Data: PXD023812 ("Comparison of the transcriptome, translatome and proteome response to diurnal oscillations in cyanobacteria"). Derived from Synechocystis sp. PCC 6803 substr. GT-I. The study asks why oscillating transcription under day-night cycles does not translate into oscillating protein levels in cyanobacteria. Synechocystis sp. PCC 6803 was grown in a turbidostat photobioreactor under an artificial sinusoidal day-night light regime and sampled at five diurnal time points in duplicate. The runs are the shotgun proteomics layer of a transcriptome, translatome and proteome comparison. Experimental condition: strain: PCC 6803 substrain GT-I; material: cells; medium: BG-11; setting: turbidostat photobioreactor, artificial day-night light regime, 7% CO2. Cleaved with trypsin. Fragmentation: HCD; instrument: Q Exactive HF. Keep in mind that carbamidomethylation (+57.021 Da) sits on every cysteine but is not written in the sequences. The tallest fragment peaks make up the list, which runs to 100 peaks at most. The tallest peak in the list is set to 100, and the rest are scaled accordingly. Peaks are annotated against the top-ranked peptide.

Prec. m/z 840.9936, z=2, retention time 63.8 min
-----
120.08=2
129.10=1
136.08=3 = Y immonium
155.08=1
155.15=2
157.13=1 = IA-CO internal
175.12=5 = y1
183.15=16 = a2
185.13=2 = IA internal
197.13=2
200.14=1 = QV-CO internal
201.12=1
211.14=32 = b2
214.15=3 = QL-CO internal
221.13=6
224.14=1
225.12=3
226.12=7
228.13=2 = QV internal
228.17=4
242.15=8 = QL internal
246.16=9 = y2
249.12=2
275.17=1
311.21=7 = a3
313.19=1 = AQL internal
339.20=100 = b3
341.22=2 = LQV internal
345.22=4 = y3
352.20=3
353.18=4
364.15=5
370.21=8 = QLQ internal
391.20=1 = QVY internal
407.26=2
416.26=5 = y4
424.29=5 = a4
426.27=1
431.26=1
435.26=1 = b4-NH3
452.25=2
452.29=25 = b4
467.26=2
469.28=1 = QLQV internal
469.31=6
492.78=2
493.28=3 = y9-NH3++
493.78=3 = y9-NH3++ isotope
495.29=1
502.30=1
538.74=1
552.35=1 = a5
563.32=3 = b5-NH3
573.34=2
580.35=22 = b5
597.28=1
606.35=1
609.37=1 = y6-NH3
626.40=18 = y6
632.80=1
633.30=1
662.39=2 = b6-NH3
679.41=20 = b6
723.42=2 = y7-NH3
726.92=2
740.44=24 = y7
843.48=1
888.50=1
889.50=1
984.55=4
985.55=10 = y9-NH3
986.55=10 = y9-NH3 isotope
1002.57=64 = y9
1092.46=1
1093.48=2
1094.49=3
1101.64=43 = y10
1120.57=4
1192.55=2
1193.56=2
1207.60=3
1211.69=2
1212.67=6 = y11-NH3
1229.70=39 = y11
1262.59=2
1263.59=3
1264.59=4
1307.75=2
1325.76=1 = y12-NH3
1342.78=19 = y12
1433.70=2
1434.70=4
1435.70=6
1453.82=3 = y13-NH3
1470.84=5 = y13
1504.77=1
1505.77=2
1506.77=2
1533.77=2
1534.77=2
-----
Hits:
1) (+26)-IAQLQVYVNPIAVAR - 85%
Monoisotopic mass: 1679.9723 Da; Share of listed intensity explained: 81%; Cleavages seen: 11 of 14; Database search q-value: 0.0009; Source protein: CyanoQ (psbQ, P73048); Location: 38-52; Organism: Synechocystis sp.; Order not shown by the fragments: I1-A2, Y7-V8, P10-I11